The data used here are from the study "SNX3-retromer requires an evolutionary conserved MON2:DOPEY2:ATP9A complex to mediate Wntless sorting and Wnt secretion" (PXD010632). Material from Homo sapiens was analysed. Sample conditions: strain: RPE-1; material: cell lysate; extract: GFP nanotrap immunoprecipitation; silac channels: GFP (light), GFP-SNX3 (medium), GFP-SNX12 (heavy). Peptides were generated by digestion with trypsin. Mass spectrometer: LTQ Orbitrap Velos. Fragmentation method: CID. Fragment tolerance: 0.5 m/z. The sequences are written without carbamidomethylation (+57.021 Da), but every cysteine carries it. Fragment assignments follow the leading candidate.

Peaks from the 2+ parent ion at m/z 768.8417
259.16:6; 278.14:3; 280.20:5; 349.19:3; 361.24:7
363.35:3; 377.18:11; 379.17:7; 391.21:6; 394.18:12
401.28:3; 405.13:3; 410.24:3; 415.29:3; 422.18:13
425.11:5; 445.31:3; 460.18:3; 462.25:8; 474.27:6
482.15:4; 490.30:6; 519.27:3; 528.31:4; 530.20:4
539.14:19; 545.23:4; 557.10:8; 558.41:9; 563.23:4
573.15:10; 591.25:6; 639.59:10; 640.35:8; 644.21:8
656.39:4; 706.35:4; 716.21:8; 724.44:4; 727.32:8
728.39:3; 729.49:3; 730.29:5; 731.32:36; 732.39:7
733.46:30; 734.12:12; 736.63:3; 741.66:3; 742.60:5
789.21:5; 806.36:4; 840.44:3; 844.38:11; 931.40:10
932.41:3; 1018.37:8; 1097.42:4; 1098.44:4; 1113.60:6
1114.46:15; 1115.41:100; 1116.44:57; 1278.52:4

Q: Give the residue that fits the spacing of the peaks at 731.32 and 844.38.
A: The residue mass of leucine or isoleucine (L/I) is 113.08, which matches the gap of 113.06.

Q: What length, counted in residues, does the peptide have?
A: Length: 14 residues.

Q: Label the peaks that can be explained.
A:
  259.16 b3+
  394.18 a4+
  401.28 y3+
  405.13 b4-NH3+
  422.18 b4+
  519.27 b5+
  530.20 y4+
  558.41 y10++
  639.59 y11++
  644.21 y5+
  731.32 y6+
  732.39 y6+ iso1
  789.21 b8-NH3+
  806.36 b8+
  844.38 y7+
  931.40 y8+
  932.41 y8+ iso1
  1018.37 y9+
  1097.42 y10-H2O+
  1098.44 y10-NH3+
  1115.41 y10+
  1116.44 y10+ iso1
  1278.52 y11+

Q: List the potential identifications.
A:
1. SGNYPSSLSNETDR(+10) | 0.99